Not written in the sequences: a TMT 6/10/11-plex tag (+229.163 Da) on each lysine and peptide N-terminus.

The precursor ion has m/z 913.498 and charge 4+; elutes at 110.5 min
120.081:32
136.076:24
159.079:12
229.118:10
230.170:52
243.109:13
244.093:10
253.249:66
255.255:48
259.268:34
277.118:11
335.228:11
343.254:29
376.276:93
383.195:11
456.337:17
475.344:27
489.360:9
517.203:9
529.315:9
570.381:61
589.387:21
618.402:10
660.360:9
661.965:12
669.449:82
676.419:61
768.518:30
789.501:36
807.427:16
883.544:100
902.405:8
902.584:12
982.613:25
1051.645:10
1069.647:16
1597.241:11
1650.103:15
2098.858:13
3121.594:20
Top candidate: ILNVVDVSYGGENGFNQAIELSAEILSNVK (probable)
PTMs: only the fixed ones
Share of listed intensity explained: 68%
Bonds covered: 14 of 29
Order not fixed by the main ion series: Y9-E24
Peak annotations: 120.08: imm(F), 136.08: imm(Y), 230.17: whole tag, 243.11: internal NQ, 244.09: internal EN, 343.25: b1, 376.28: y1, 456.34: b2, 475.34: y2, 570.38: b3, 589.39: y3, 669.45: b4, 676.42: y4, 768.52: b5, 789.50: y5, 883.54: b6, 902.58: y6, 982.61: b7, 1069.65: b8

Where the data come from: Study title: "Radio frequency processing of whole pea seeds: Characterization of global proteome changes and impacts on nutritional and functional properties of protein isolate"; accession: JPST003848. The sample analysed here came from Lathyrus oleraceus subsp. oleraceus. Sample details: material: seed protein isolate. Protease used: trypsin. The data come from Q Exactive.